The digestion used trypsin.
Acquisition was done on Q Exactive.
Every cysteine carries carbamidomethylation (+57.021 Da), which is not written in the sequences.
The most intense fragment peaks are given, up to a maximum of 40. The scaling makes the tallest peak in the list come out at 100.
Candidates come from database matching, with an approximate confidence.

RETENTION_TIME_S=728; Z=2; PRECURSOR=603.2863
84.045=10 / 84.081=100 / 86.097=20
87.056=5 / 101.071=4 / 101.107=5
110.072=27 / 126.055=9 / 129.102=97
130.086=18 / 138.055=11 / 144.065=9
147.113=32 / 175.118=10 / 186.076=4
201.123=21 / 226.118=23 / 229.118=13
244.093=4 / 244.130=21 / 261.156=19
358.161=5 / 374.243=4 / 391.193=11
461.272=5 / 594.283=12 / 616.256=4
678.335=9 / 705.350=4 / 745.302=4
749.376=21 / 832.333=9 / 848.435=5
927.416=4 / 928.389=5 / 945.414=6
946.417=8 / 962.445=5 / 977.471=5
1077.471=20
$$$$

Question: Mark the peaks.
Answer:
147.113: y1
261.156: y2
374.243: y3
461.272: y4
962.445: y8
1077.471: y9
244.130: b2
616.256: b5
745.302: b6
832.333: b7
945.414: b8
129.102: y1-H2O
130.086: y1-NH3
226.118: b2-H2O
928.389: b8-NH3
101.107: a1
594.283: p-H2O++
84.045: imm E-H2O
84.081: imm K-NH3
86.097: imm L/I
87.056: imm N
101.071: imm Q

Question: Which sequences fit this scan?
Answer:
#1 KDQEDESLNK, secure, 99%